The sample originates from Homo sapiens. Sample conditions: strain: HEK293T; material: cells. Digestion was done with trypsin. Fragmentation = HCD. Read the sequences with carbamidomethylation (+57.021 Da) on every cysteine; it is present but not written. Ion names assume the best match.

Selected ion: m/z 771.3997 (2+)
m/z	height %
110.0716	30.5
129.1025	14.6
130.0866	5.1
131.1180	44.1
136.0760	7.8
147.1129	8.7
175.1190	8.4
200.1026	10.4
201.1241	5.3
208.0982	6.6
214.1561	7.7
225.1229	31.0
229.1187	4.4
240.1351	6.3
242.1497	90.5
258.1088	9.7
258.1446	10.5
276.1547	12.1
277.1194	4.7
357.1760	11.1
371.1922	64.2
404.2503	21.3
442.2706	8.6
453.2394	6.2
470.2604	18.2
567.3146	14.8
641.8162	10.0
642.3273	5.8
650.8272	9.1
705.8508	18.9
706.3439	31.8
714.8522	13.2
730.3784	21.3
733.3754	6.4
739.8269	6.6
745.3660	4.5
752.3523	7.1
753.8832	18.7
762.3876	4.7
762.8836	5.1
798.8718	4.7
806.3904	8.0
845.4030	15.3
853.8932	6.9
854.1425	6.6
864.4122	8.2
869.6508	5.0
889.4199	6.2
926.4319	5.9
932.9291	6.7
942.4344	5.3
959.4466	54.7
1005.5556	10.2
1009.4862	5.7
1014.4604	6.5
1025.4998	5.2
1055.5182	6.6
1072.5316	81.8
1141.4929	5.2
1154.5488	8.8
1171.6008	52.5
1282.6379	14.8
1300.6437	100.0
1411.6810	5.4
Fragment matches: y1 at 147.11, y2 at 276.15, y3 at 404.25, y4 at 567.31, y5 at 730.38, y6 at 845.40, y7 at 959.45, y8 at 1072.53, y9 at 1171.60, y10 at 1300.64, y10²⁺ at 650.83, y11²⁺ at 714.85, b2 at 242.15, b3 at 371.19, b4 at 470.26, y1-H2O at 129.10, y1-NH3 at 130.09, y2-H2O at 258.14, y10-H2O at 1282.64, y10-H2O²⁺ at 641.82, y11-NH3 at 1411.68, y11-H2O²⁺ at 705.85, y11-NH3²⁺ at 706.34, b2-NH3 at 225.12, b4-NH3 at 453.24, a2 at 214.16, precursor-H2O²⁺ at 762.39, precursor-NH3²⁺ at 762.88, int. EV-CO at 201.12, int. EV at 229.12, int. QE at 258.11, int. QEV at 357.18, immonium Y at 136.08
Ranked matches:
#1 LQEVLNDYYKEK, firm, 99%
Molecular formula: C70H108N16O23; Calculated monoisotopic mass: 1540.7773 Da; Organism: Homo sapiens; Measured neutral mass: 1540.785 Da; Residues whose order the peaks leave open: none